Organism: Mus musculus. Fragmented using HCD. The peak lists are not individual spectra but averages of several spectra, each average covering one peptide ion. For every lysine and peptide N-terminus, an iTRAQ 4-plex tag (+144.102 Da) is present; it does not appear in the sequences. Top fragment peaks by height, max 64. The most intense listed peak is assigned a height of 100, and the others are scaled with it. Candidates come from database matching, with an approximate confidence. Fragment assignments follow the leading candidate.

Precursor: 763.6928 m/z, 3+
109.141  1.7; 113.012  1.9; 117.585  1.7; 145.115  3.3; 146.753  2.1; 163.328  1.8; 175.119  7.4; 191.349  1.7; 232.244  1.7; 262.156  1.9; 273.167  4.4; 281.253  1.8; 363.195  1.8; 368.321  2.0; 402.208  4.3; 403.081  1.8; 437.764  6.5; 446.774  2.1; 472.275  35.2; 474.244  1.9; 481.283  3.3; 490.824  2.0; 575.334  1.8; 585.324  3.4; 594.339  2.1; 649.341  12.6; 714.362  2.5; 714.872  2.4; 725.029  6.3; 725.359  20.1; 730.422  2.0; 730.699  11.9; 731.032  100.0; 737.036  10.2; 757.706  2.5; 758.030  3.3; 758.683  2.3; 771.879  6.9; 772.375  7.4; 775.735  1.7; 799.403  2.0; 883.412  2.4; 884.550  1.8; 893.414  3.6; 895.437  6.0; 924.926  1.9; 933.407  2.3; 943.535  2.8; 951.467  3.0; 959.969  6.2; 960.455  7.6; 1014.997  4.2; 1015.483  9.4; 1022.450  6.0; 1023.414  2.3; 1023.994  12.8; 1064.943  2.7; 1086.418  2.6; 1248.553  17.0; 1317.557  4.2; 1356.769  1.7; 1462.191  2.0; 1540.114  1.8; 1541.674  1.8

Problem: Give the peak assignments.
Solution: y1 at 175.119 | b1 at 273.167 | b2 at 402.208 | b5^2 at 437.764 | b6-H3PO4^2 at 472.275 | b8-H3PO4^2 at 585.324 | y5 at 649.341 | b10-H3PO4^2 at 714.362 | b10-H3PO4^2 M+1 at 714.872 | p-H3PO4^3 at 731.032 | b11-H3PO4^2 at 771.879 | b11-H3PO4^2 M+1 at 772.375 | y7 at 893.414 | y14-H3PO4^2 at 895.437 | b6-H3PO4 at 943.535 | y15-H3PO4^2 at 959.969 | y15-H3PO4^2 M+1 at 960.455 | y8 at 1022.450 | y10 at 1248.553 | y11-H3PO4 at 1317.557

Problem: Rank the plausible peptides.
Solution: QESLKS[Phospho]PEEEDQQAFR
Conf.: confident, 99%

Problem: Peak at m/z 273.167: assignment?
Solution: mz=273.167; ion=b1; description=the first residue (Q), charge 1+

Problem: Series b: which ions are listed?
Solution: b1, b2 and b5.